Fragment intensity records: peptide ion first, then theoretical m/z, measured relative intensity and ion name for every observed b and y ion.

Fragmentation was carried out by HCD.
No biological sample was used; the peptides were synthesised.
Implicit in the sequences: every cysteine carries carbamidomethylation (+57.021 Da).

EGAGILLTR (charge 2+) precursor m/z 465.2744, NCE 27
175.119 , 5 y1
187.071 , 7 b2
251.671 , 1 y4^2
258.108 , 2 b3
276.167 , 20 y2
308.213 , 2 y5^2
315.130 , 3 b4
336.724 , 1 y6^2
372.242 , 1 y7^2
389.251 , 44 y3
400.753 , 1 y8^2
428.214 , 2 b5
502.335 , 100 y4
541.298 , 1 b6
615.419 , 9 y5
654.382 , 1 b7
672.440 , 19 y6
743.477 , 6 y7
800.499 , 4 y8

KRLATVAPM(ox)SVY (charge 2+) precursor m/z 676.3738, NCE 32
182.081 , 8 y1
281.150 , 5 y2
285.203 , 2 b2
368.182 , 1 y3
370.742 , 4 b7^2
398.287 , 1 b3
419.269 , 9 b8^2
469.325 , 3 b4
492.787 , 16 b9^2
515.217 , 1 y4
536.303 , 19 b10^2
570.372 , 3 b5
585.837 , 10 b11^2
612.270 , 15 y5
669.441 , 21 b6
683.307 , 2 y6
740.478 , 100 b7
837.531 , 3 b8
984.566 , 8 b9
1071.598 , 5 b10
1170.666 , 1 b11

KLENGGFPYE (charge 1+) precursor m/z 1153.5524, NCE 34
242.186 , 7 b2
311.124 , 16 y2
371.229 , 13 b3
408.177 , 86 y3
485.272 , 10 b4
542.293 , 10 b5
555.245 , 18 y4
599.315 , 18 b6
746.383 , 100 b7
783.331 , 2 y7
843.436 , 8 b8
912.373 , 2 y8
1006.499 , 12 b9

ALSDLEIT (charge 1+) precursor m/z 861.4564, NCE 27
120.066 , 2 y1
185.128 , 10 b2
233.150 , 4 y2
272.160 , 4 b3
362.192 , 2 y3
387.187 , 42 b4
475.276 , 1 y4
500.271 , 29 b5
590.303 , 1 y5
629.314 , 100 b6
677.335 , 1 y6
742.398 , 22 b7

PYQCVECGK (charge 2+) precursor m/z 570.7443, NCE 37
147.113 , 15 y1
204.134 , 32 y2
261.123 , 45 b2
364.165 , 100 y3
389.182 , 17 b3
493.208 , 58 y4
522.218 , 2 y8^2
549.213 , 11 b4
592.276 , 35 y5
648.281 , 3 b5
752.307 , 68 y6
777.324 , 1 b6
880.365 , 33 y7
1043.428 , 45 y8

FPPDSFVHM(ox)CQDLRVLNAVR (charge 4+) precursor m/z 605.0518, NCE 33
175.119 , 13 y1
245.128 , 12 b2
314.207 , 1 y8^3
345.224 , 1 y3
459.267 , 1 y4
470.806 , 100 y8^2
497.590 , 1 y12^3
543.277 , 5 y13^3
572.352 , 2 y5
576.299 , 1 y14^3
592.349 , 4 y10^2
625.322 , 3 y15^3
654.333 , 13 y16^3
671.420 , 3 y6
672.364 , 20 y11^2
692.675 , 7 y17^3
725.026 , 54 y18^3
745.882 , 8 y12^2
757.377 , 6 y19^3
814.411 , 21 y13^2
863.946 , 6 y14^2
937.480 , 1 y15^2
980.996 , 3 y16^2
1038.509 , 4 y17^2

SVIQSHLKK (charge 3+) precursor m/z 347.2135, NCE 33
147.113 , 100 y1
187.108 , 33 b2
275.208 , 43 y2
370.724 , 8 y6^2
388.292 , 34 y3
427.266 , 12 y7^2
525.351 , 19 y4
612.383 , 63 y5
740.441 , 38 y6

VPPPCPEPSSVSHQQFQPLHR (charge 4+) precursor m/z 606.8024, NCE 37
175.119 , 37 y1
197.128 , 25 b2
261.661 , 7 y4^2
294.181 , 5 b3
312.178 , 13 y2
391.234 , 5 b4
425.262 , 7 y3
522.315 , 100 y4
527.283 , 4 y8^2
549.950 , 4 y14^3
551.265 , 67 b5
595.812 , 9 y9^2
639.329 , 15 y10^2
648.317 , 3 b6
688.863 , 6 y11^2
732.379 , 15 y12^2
743.360 , 4 y19^3
750.351 , 3 b14^2
775.895 , 17 y13^2
777.360 , 19 b7
797.442 , 22 y6
814.380 , 5 b15^2
824.421 , 49 y14^2
925.500 , 24 y7
937.469 , 8 y16^2
961.445 , 3 b9
1017.484 , 2 y17^2
1053.559 , 27 y8
1190.618 , 8 y9
1277.650 , 9 y10

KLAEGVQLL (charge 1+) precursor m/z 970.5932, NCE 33
132.102 , 7 y1
242.186 , 8 b2
245.186 , 2 y2
313.223 , 16 b3
373.245 , 14 y3
442.266 , 45 b4
472.313 , 2 y4
499.287 , 22 b5
598.356 , 100 b6
658.377 , 6 y6
726.414 , 77 b7
729.414 , 9 y7
839.499 , 78 b8
842.498 , 2 y8

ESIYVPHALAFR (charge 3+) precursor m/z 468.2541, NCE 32
175.119 , 5 y1
217.082 , 4 b2
253.658 , 1 y4^2
322.187 , 2 y2
330.166 , 1 b3
357.706 , 62 y6^2
393.224 , 6 y3
406.232 , 100 y7^2
455.767 , 10 y8^2
506.309 , 15 y4
537.298 , 4 y9^2
577.346 , 42 y5
593.840 , 1 y10^2
614.822 , 1 b11^2
637.356 , 1 y11^2
714.405 , 14 y6
811.457 , 39 y7
910.526 , 2 y8
1073.589 , 1 y9

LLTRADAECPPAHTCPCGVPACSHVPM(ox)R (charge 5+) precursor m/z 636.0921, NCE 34
175.119 , 12 y1
219.116 , 1 y5^3
227.175 , 18 b2
322.154 , 1 y2
325.150 , 3 y8^3
328.171 , 6 y5^2
357.501 , 6 y9^3
371.687 , 4 y6^2
419.207 , 63 y3
435.738 , 8 b8^2
451.702 , 12 y7^2
484.324 , 3 b4
487.221 , 10 y8^2
495.225 , 7 y13^3
515.753 , 3 b9^2
518.276 , 16 y4
535.747 , 100 y9^2
555.361 , 2 b5
585.281 , 2 y10^2
613.792 , 3 y11^2
627.937 , 2 y16^3
655.334 , 11 y5
670.388 , 30 b6
683.967 , 7 y18^3
716.318 , 12 y19^3
716.854 , 2 b13^2
741.425 , 26 b7
742.366 , 9 y6
767.378 , 3 b14^2
841.373 , 2 b23^3
847.393 , 9 b15^2
870.468 , 73 b8
902.397 , 10 y7
941.402 , 7 y16^2
952.433 , 2 b26^3
973.434 , 5 y8
1004.445 , 5 b18^2
1030.499 , 14 b9
1070.487 , 29 y9
1295.641 , 3 b12

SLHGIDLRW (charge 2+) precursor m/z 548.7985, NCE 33
201.123 , 2 b2
205.097 , 5 y1
338.182 , 20 b3
361.198 , 2 y2
395.204 , 6 b4
446.754 , 2 b8^2
448.741 , 100 y7^2
474.282 , 48 y3
505.283 , 3 y8^2
508.288 , 2 b5
589.309 , 7 y4
623.315 , 7 b6
702.393 , 7 y5
736.399 , 1 b7
759.415 , 55 y6
896.474 , 12 y7